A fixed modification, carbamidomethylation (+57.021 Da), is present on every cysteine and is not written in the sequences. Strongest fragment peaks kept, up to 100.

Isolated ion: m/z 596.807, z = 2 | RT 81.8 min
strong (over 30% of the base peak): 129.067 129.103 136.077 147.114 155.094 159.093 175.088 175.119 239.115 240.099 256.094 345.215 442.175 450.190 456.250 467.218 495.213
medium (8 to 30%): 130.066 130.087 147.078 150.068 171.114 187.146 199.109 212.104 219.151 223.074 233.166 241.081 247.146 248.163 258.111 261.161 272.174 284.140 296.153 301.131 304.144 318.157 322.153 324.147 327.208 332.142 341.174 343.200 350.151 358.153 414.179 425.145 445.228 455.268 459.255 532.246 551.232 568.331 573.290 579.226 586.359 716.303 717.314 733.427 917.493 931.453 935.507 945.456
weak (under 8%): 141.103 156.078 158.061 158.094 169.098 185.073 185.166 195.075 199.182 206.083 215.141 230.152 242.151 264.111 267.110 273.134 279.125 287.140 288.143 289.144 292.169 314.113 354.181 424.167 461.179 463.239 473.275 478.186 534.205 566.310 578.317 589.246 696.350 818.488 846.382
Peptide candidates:
* EQW[+15.9949]FLQPTK, probability 90%
Mods: oxidation on W3
Chemical formula: C56H81N13O16
Intensity explained: 33%
Cleavages seen: 7 of 8
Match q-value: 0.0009
Residues the ladder does not order: E1-Q2
Annotation: 345.215: y3; 159.093: imm. W; 147.114: y1; 442.175: b3-H2O; 240.099: b2-H2O; 129.103: y1-H2O; 456.250: y4-NH3; 130.087: y1-NH3; 733.427: y6; 248.163: y2; 586.359: y5; 917.493: y7-H2O; 258.111: b2; 455.268: y4-H2O; 935.507: y7; 945.456: b7; 459.255: y7-H2O²⁺; 241.081: b2-NH3; 327.208: y3-H2O; 230.152: y2-H2O; 473.275: y4; 589.246: b4-H2O; 463.239: int(W[+15.9949]FL)

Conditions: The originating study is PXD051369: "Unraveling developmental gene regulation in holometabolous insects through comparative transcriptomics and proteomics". The material is from Bombyx mori. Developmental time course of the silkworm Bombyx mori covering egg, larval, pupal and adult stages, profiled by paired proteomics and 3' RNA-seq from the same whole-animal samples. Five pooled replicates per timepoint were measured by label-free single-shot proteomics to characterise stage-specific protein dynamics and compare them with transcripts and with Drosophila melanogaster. The sample: material: whole animal; time: egg, freshly laid (white); stage: egg. Digestion: trypsin. MS/MS on Orbitrap Exploris 480, fragmentation by HCD.